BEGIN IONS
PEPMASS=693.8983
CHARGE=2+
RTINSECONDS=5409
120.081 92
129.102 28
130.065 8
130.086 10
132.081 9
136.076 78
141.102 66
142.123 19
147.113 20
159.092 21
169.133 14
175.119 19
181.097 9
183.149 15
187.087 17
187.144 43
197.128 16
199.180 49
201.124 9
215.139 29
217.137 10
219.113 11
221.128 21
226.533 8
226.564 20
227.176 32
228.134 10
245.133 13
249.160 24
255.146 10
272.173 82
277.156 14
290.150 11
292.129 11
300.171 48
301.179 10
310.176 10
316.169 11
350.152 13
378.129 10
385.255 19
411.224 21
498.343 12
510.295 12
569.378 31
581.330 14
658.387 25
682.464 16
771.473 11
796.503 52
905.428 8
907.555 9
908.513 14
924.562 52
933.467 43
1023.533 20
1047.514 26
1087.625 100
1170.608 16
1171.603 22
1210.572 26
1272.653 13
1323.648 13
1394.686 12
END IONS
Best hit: LWYQNLALIPR (low, 50%) or LWYQNIALIPR (low, 50%)
I/L variants: identical fragment masses.
Precursor neutral mass: 1385.782 Da
Ions assigned under the best match: y1+ +R (175.12) | y2+ +P (272.17) | y3+ +I (385.26) | y4+ +L (498.34) | y5+ +A (569.38) | y6+ +L (682.46) | y7+ +N (796.50) | y8+ +Q (924.56) | y9+ +Y (1087.63) | b2+ +LW (300.17) | y2-NH3+ (255.15) | immonium Y (136.08) | immonium W (159.09)

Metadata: Sample origin: Fervidobacterium pennivorans DSM 9078. Conditions of this sample: strain: DSM 9078; genome: CP003260. Proteolysis: trypsin. Mass spectrometer: Orbitrap Exploris 480.